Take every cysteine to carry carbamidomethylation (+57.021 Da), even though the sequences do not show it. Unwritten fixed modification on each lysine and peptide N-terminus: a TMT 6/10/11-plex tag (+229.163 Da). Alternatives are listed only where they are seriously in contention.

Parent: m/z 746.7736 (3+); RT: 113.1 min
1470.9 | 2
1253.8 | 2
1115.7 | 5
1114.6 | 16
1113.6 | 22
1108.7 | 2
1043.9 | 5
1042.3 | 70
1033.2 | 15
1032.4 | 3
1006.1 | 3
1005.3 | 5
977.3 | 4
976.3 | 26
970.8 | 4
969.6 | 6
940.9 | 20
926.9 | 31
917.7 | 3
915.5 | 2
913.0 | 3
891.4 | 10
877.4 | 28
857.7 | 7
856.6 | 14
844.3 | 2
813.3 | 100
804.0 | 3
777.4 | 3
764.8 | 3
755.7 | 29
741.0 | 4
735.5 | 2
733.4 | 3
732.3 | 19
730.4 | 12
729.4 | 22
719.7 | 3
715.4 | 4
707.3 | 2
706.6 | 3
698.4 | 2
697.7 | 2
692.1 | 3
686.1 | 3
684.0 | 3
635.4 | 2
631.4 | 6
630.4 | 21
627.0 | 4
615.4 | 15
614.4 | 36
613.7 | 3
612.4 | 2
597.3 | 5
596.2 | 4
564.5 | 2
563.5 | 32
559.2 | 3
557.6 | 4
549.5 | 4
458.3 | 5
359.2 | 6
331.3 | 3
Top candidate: EVTALLIRPTADDQVVLR
Estimated confidence: 0.99
Next best: none
Modifications: only the fixed ones | Calculated mass: 2237.2946 Da | Share of listed intensity explained: 70% | Bonds covered: 14 of 17 | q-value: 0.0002 | Species: Paratrimastix pyriformis
Peak labels: y5+ (614.4); y6+ (729.4); y7+ (844.3); y8+ (915.5); y10+ (1113.6); y11++ (635.4); y12++ (692.1); y16++ (891.4); y17++ (940.9); b1+ (359.2); b2+ (458.3); b3+ (559.2); b4+ (630.4); b6+ (856.6); b7+ (969.6); b8++ (563.5); b12++ (755.7); b13++ (813.3); b14++ (877.4); b15++ (926.9); b16++ (976.3); b8-NH3+ (1108.7); b13-H2O++ (804.0); a1+ (331.3); y5+ 13C (615.4); b4+ 13C (631.4); y6+ 13C (730.4); b6+ 13C (857.7); y10+ 13C (1114.6)

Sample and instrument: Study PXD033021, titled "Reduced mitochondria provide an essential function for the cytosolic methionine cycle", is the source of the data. Species sampled: Paratrimastix pyriformis. The sample: material: cells; tmt channels: differential centrifugation subcellular fractions (LOPIT). The sample was digested using trypsin. Spectra were acquired by CID fragmentation; the instrument was Orbitrap Fusion. Fragment tolerance: 0.5 m/z.